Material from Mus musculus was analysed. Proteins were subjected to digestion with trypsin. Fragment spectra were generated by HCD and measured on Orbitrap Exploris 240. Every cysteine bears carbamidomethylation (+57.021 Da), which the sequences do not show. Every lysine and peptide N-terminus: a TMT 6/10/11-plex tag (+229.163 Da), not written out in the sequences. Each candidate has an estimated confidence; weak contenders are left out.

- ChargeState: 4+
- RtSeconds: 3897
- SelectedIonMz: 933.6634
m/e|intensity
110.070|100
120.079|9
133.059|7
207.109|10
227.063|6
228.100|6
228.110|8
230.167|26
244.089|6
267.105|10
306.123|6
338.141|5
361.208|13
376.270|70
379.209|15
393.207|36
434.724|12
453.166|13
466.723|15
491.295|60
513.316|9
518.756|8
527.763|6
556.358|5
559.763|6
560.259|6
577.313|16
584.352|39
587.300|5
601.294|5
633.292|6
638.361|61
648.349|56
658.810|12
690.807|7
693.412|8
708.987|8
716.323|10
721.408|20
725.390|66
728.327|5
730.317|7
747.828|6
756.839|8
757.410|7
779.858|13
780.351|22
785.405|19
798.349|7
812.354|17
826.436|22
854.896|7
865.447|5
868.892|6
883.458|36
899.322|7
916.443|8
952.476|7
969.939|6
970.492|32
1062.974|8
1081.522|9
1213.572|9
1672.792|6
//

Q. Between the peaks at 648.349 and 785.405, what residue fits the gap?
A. The gap equals 137.056 and corresponds to histidine (H), which has a residue mass of 137.059.

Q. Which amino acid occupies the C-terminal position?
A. K, that is, lysine.

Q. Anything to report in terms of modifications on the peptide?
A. Affirmative: oxidation on M1 and oxidation on M6.

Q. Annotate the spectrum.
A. 376.27 -> y1 | 491.30 -> y2 | 638.36 -> y3 | 725.39 -> y4 | 826.44 -> y5 | 883.46 -> y6 | 970.49 -> y7 | 1213.57 -> y9 | 577.31 -> b3 | 648.35 -> b4 | 785.41 -> b5 | 393.21 -> b5^2 | 466.72 -> b6^2 | 559.76 -> b7^2 | 633.29 -> b8^2 | 690.81 -> b9^2 | 747.83 -> b10^2 | 865.45 -> y6-H2O | 952.48 -> y7-H2O | 1081.52 -> y8-NH3 | 513.32 -> b3-CH4SO | 584.35 -> b4-CH4SO | 721.41 -> b5-CH4SO | 757.41 -> a5 | 244.09 -> internal DQ | 267.11 -> internal HE | 338.14 -> internal HEA | 453.17 -> internal HEAD | 110.07 -> Imm-H | 120.08 -> Imm-F | 230.17 -> cleaved tag

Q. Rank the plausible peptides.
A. M(ox)TVAHM(ox)WFDNQIHEADTTEDQSGTSFDK (very strong, 99%)

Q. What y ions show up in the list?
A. y1, y2, y3, y4, y5, y6, y7 and y9.